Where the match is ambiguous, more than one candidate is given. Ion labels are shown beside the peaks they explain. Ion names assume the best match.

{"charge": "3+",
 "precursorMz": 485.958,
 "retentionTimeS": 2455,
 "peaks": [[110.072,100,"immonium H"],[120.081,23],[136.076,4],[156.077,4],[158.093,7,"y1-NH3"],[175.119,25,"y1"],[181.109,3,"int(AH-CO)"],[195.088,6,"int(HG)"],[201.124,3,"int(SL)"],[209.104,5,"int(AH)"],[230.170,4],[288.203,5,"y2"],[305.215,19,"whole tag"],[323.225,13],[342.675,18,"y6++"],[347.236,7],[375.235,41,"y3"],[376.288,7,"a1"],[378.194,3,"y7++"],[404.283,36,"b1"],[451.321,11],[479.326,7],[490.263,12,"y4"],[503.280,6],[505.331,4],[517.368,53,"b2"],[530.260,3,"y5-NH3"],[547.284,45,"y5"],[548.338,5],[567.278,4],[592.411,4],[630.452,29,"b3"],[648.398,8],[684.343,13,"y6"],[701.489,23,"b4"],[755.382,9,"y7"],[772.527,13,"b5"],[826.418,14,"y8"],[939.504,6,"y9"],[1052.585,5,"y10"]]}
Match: [+304.2071]-VLIAAHGN[+0.9840]SLR
Match confidence: secure
Elemental formula: C58[13C]7H111N17[15N]2O18 | Theoretical neutral mass: 1454.8530 Da | Intensity explained: 83% | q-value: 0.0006 | Observed mass: 1454.852 Da | Order not shown by the fragments: none

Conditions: Source species: Homo sapiens. Recorded for this sample: material: cells; health: childhood B cell precursor acute lymphoblastic leukemia; extract: soluble protein after heat treatment; fraction: 55. Proteins were cut into peptides with trypsin. These are HCD spectra acquired on Q Exactive HF.